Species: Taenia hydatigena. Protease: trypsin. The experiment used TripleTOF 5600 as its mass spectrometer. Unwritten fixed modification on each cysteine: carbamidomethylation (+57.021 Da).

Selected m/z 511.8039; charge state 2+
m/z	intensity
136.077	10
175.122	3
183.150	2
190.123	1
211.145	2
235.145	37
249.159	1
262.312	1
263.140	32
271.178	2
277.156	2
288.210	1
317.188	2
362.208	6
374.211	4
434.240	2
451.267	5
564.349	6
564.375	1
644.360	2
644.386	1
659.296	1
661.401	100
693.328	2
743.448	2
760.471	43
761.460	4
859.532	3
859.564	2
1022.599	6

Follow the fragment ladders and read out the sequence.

Precursor m/z 511.8039 at 2+ works out to 1021.593 Da neutral mass.

y ladder from the C-terminus, baseline water + proton = 19.018:
y1 175.122: +156.104 = R
y3 451.267: +276.145 = perhaps L/I + Y (order unknown)
y4 564.349: +113.082 = L/I
y5 661.401: +97.052 = P
y6 760.471: +99.070 = V
y7 859.532: +99.061 = V
Whole peptide (MH+) minus the last y ion: 163.07 = Y

b series (read from the N-terminus; start 1.007, a proton):
b2 263.140: +262.133 = perhaps V + Y (order unknown)
b3 362.208: +99.068 = V

What the steps support is YVVPL(276.145 Da)R; they leave the rest open. L = Leu or Ile.

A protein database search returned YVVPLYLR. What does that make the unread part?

- YL: calculated 276.147, observed 276.145
Whole peptide: calculated 1021.596 Da, measured 1021.593.

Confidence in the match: firm
Assignments:
136.08  Y immonium
175.12  y(1)
183.15  internal-PL-CO
211.15  internal-PL
235.15  a(2)
249.16  internal-LY-CO
263.14  b(2)
271.18  y(2)-NH3
277.16  internal-LY
362.21  b(3)
434.24  y(3)-NH3
451.27  y(3)
564.35  y(4)
644.39  y(5)-NH3
661.40  y(5)
743.45  y(6)-NH3
760.47  y(6)
859.53  y(7)
1022.60  p